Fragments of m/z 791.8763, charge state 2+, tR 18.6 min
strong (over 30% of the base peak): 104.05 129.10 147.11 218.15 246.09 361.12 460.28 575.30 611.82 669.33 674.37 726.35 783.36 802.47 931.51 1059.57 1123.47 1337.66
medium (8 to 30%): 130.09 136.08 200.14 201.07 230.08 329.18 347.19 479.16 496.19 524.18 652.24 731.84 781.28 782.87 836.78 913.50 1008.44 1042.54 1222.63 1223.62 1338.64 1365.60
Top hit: MNDYQEKVDLEAK
P(correct): 0.99
Mods: none
Elemental formula: C67H107N17O25S
Monoisotopic mass: 1581.7345 Da
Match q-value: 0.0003
Protein match: Outer membrane chaperone Skp (OmpH) (Celly_1331, F0RHB7)
Residues: 30-42
Organism: Cellulophaga lytica
Observed mass: 1581.738 Da
Peak annotations: imm. M at 104.05; y1-18 at 129.10; y1-17 at 130.09; imm. Y at 136.08; y1 at 147.11; y2-18 at 200.14; y2 at 218.15; int ND at 230.08; b2 at 246.09; y3-18 at 329.18; y3 at 347.19; b3 at 361.12; y4 at 460.28; a4 at 496.19; b4 at 524.18; y5 at 575.30; y10(2+) at 611.82; b5 at 652.24; y11(2+) at 669.33; y6 at 674.37; y12(2+) at 726.35; b6 at 781.28; precursor-18(2+) at 782.87; precursor-17(2+) at 783.36; y7 at 802.47; y8-18 at 913.50; y8 at 931.51; b8 at 1008.44; y9-17 at 1042.54; y9 at 1059.57; b9 at 1123.47; y10 at 1222.63; y11 at 1337.66; b11 at 1365.60

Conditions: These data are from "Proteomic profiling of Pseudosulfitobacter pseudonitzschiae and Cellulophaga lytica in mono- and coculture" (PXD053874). Organisms in this study: Cellulophaga lytica and Pseudosulfitobacter pseudonitzschiae. Experimental condition: material: cells from agar colonies; medium: RMAR agar (1.2% agar). Proteins were subjected to digestion with trypsin. The instrument was Orbitrap Exploris 480, and the fragmentation method was HCD.